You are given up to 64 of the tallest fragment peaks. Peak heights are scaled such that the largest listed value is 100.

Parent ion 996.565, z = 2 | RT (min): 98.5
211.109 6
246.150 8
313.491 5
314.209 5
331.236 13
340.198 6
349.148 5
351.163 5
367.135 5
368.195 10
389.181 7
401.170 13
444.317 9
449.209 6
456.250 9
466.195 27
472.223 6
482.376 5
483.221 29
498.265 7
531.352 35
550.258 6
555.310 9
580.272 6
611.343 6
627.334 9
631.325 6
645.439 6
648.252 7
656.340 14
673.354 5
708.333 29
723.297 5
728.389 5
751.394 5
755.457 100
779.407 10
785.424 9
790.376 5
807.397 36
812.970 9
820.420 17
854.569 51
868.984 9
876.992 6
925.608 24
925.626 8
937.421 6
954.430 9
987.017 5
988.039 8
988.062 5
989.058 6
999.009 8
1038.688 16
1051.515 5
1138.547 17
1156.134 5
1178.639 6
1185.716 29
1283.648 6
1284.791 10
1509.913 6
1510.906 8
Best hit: (+27.99)-INQDPQVMLAPLISIALK
How sure: less likely
Measured neutral mass: 1991.115 Da
Fragment matches:
m/z 314.209: y3-NH3
m/z 331.236: y3
m/z 444.317: y4
m/z 531.352: y5
m/z 854.569: y8
m/z 925.608: y9
m/z 937.421: b8-NH3
m/z 954.430: b8
m/z 988.039: precursor-NH3^2+
m/z 1038.688: y10
m/z 1138.547: b10

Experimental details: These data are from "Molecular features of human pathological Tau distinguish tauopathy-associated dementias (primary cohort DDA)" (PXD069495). Source species: Homo sapiens. Recorded for this sample: material: cerebral cortex; clinical group: chronic traumatic encephalopathy; extract: sarkosyl-insoluble fraction. Proteolysis was carried out with trypsin. MS used: timsTOF Pro.